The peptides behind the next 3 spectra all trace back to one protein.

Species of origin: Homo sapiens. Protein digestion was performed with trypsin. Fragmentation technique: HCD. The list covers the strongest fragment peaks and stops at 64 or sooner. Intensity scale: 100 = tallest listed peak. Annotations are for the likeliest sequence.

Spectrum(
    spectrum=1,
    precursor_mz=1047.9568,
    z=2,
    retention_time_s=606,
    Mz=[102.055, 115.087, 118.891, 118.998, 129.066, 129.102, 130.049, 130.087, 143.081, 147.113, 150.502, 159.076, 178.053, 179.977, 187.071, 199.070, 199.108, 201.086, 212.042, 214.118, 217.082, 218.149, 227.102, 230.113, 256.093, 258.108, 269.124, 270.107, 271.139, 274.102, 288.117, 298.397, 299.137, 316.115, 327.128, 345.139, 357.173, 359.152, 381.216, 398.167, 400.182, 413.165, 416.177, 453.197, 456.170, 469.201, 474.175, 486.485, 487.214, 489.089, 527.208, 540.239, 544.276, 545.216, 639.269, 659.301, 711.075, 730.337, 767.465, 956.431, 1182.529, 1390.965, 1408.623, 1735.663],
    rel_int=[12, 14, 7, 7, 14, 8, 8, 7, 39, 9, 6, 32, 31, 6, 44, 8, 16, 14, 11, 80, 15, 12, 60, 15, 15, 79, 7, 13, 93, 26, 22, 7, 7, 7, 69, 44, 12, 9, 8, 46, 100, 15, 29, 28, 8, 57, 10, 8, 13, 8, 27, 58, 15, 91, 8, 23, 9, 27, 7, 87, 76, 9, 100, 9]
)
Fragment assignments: 147.113: y1 +K; 218.149: y2 +A; 381.216: y3 +Y; 544.276: y4 +Y; 659.301: y5 +D; 730.337: y6 +A; 956.431: y8 +PE; 1182.529: y10 +PE; 1408.623: y12 +PE; 143.081: b1 +[Carbamyl]-V; 214.118: b2 +A; 271.139: b3 +G; 400.182: b4 +E; 487.214: b5 +S; 129.102: y1-H2O; 130.087: y1-NH3; 469.201: b5-H2O; 540.239: b6-H2O; 115.087: a1; 129.066: int. AG; 159.076: int. SA; 187.071: int. GE; 199.070: int. ES-H2O; 199.108: int. EP-CO; 201.086: int. AE; 217.082: int. ES; 227.102: int. EP; 256.093: int. GES-H2O; 258.108: int. AGE; 270.107: int. ESA-H2O; 274.102: int. GES; 288.117: int. ESA; 316.115: int. EAD; 345.139: int. AGES; 413.165: int. PEAD; 453.197: int. EPEP; 102.055: immonium E
Leading candidate: [Carbamyl]-VAGESAEPEPEPEADYYAK (confident)

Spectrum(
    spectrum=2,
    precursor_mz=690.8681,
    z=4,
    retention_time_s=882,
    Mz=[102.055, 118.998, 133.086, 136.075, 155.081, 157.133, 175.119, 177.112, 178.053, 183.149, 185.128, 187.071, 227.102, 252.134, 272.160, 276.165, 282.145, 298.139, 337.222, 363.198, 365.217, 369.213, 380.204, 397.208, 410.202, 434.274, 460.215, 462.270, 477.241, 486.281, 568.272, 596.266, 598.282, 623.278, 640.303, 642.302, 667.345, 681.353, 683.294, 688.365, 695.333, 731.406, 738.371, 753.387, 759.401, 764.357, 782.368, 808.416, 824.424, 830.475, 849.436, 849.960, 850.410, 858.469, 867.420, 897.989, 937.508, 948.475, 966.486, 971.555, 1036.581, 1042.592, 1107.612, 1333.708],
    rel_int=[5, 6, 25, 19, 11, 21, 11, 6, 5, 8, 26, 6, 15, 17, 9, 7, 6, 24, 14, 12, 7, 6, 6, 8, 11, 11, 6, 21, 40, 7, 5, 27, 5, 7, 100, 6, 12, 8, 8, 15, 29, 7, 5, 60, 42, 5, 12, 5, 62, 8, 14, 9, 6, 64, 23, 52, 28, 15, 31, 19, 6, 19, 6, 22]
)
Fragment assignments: 175.119: y1 +R; 276.165: y2 +T; 363.198: y3 +S; 477.241: y4 +N; 640.303: y5 +Y; 753.387: y6 +L; 824.424: y7 +A; 937.508: y8 +L; 1036.581: y9 +V; 1107.612: y10 +A; 1333.708: y12 +PE; 897.989: y17^2+; 185.128: b2 +LA; 272.160: b3 +S; 369.213: b4 +P; 681.353: b7 +PSQ; 738.371: b8 +G; 867.420: b9 +E; 966.486: b10 +V; 460.215: y4-NH3; 623.278: y5-NH3; 948.475: b10-H2O; 157.133: a2; 155.081: int. PG; 187.071: int. GE; 227.102: int. PE; 252.134: int. PPG; 282.145: int. SPP; 298.139: int. PEA; 365.217: int. PGPL; 397.208: int. PEAV; 410.202: int. PPSQ; 462.270: int. PPGPL; 596.266: int. PPSQGE; 598.282: int. PSQGEV; 102.055: immonium E; 136.075: immonium Y
Leading candidate: LASPPSQGEVPPGPLPEAVLALYNSTR (confident)

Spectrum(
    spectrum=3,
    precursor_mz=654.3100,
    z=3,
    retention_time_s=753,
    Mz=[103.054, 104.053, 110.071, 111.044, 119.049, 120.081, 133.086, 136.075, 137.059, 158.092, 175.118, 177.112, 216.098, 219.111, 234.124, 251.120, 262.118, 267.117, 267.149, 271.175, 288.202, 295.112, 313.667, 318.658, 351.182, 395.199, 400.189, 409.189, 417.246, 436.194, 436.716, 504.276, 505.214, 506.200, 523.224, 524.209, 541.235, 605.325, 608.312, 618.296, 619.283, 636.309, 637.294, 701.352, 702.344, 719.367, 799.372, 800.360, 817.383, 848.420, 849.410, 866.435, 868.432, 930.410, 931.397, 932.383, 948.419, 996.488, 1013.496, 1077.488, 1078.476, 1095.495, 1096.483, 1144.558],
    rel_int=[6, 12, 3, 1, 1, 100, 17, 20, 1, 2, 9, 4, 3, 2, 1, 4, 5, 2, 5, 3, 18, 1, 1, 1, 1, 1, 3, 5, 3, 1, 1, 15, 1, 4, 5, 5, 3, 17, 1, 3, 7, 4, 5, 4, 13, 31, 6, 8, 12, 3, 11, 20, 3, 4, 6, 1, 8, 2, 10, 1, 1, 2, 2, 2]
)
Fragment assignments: 175.118: y1 +R; 288.202: y2 +L; 417.246: y3 +E; 504.276: y4 +S; 605.325: y5 +T; 719.367: y6 +N; 866.435: y7 +F; 1013.496: y8 +F; 216.098: b2 +QS; 541.235: b5 +THS; 817.383: b7 +IY; 409.189: b7^2+; 948.419: b8 +M; 1095.495: b9 +F; 158.092: y1-NH3; 271.175: y2-NH3; 701.352: y6-H2O; 702.344: y6-NH3; 351.182: y6-H2O^2+; 848.420: y7-H2O; 849.410: y7-NH3; 436.194: b4-H2O; 523.224: b5-H2O; 524.209: b5-NH3; 262.118: b5-H2O^2+; 636.309: b6-H2O; 637.294: b6-NH3; 318.658: b6-H2O^2+; 799.372: b7-H2O; 800.360: b7-NH3; 400.189: b7-H2O^2+; 930.410: b8-H2O; 931.397: b8-NH3; 1077.488: b9-H2O; 1078.476: b9-NH3; 267.117: int. YM-CO; 295.112: int. YM; 104.053: immonium M; 110.071: immonium H; 120.081: immonium F; 136.075: immonium Y
Leading candidate: QSTHSIYMFFNTSELR (confident)

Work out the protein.
Transforming growth factor beta-1 proprotein (TGFB1, P01137).

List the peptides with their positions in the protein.
LASPPSQGEVPPGPLPEAVLALYNSTR (59-85), VAGESAEPEPEPEADYYAK (88-106), QSTHSIYMFFNTSELR (126-141).

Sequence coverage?
16% of the protein: 62 of 390 residues.